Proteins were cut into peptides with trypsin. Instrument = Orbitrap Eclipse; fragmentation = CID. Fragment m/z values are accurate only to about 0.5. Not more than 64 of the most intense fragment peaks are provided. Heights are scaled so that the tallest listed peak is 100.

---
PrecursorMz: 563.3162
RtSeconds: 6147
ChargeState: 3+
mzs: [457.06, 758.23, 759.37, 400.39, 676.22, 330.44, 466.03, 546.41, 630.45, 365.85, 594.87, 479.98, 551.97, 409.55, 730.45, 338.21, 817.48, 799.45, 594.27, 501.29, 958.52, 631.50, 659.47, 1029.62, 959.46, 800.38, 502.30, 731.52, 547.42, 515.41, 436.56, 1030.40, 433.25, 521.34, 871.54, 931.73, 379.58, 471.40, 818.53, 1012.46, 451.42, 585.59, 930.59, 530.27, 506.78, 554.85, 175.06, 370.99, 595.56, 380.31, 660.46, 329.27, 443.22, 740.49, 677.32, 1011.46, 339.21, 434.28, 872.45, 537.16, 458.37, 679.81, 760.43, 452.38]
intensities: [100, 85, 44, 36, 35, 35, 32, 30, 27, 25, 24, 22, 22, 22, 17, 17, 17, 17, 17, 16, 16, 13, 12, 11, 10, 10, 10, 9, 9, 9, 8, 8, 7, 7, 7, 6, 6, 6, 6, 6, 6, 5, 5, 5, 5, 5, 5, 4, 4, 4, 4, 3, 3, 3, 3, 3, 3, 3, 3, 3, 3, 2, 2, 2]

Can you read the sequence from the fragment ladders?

Taking the precursor at m/z 563.3162 with its charge of 3+, we get a neutral mass of 1686.927 Da.

We read the y series from the C-terminus, starting from water plus a proton (19.018):
y1 175.06: +156.04 = R
y2 338.21: +163.15 = Y
y3 501.29: +163.08 = Y
y4 630.45: +129.16 = E
y5 758.23: +127.78 = Q
y6 871.54: +113.31 = L/I
y7 958.52: +86.98 = S
y8 1029.62: +71.10 = A
Difference between MH+ and the last y ion: 658.31 = residues left unassigned

The b ladder begins at 1.007 (a proton) and is read from the N-terminus:
b1 433.25: +432.24 = Q with the terminal +304.21
b2 546.41: +113.16 = L/I
b3 659.47: +113.06 = L/I
b4 730.45: +70.98 = A
b5 817.48: +87.03 = S
b6 930.59: +113.11 = L/I

The match is the peptide [TMTpro]-QILASLQEYYR. Its calculated mass is 1686.927 Da. Caveat: nothing in these steps tells L from I.

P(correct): 0.99
Peaks accounted for: 175.06 -> y1; 330.44 -> b3^2; 338.21 -> y2; 365.85 -> b4^2; 400.39 -> b5-H2O^2; 409.55 -> b5^2; 433.25 -> b1; 434.28 -> b1 iso1; 436.56 -> y6^2; 457.06 -> b6-H2O^2; 466.03 -> b6^2; 479.98 -> y7^2; 501.29 -> y3; 515.41 -> y8^2; 546.41 -> b2; 547.42 -> b2 iso1; 594.27 -> b8^2; 630.45 -> y4; 659.47 -> b3; 660.46 -> b3 iso1; 676.22 -> b9^2; 730.45 -> b4; 731.52 -> b4 iso1; 758.23 -> y5; 759.37 -> y5 iso1; 817.48 -> b5; 818.53 -> b5 iso1; 871.54 -> y6; 872.45 -> y6 iso1; 930.59 -> b6; 958.52 -> y7; 959.46 -> y7 iso1; 1012.46 -> y8-NH3; 1029.62 -> y8